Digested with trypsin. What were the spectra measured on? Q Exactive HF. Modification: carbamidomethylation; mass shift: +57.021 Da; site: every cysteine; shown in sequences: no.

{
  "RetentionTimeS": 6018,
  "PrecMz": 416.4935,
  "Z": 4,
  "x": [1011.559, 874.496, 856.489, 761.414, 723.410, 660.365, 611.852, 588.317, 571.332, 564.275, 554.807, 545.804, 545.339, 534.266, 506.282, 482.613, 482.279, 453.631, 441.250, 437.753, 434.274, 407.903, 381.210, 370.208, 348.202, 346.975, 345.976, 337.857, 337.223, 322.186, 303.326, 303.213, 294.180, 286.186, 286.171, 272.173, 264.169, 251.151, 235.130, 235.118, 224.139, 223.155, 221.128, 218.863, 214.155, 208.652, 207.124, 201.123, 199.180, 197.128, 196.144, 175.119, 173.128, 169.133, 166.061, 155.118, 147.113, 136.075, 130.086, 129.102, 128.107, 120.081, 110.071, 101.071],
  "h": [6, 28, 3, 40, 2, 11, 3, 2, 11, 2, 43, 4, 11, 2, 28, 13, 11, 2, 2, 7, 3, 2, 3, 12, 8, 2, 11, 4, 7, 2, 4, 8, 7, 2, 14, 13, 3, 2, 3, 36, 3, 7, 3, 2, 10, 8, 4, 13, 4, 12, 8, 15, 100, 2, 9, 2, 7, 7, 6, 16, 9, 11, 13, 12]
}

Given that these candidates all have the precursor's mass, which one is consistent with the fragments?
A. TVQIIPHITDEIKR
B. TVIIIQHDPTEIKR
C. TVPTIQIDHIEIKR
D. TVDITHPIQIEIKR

A fits best. Per candidate, the matched b and y ions number 16 for A, 5 for B, 5 for C and 5 for D.

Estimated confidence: 99%
Fragment ions:
mz,ion
101.071,imm Q
110.071,imm H
173.128,a2+
175.119,y1+
201.123,b2+
207.124,internal-PH-CO
208.652,y3++
223.155,internal-HI-CO
235.118,internal-PH
251.151,internal-HI
264.169,y4-H2O++
286.186,y2-NH3+
303.213,y2+
337.857,y8+++
348.202,internal-IPH
370.208,y9+++
381.210,y6++
407.903,y10+++
437.753,y7++
506.282,y8++
545.339,y4+
545.804,y9-H2O++
554.807,y9++
564.275,internal-PHITD
660.365,y5+
723.410,y12-NH3++
761.414,y6+
856.489,y7-H2O+
874.496,y7+
1011.559,y8+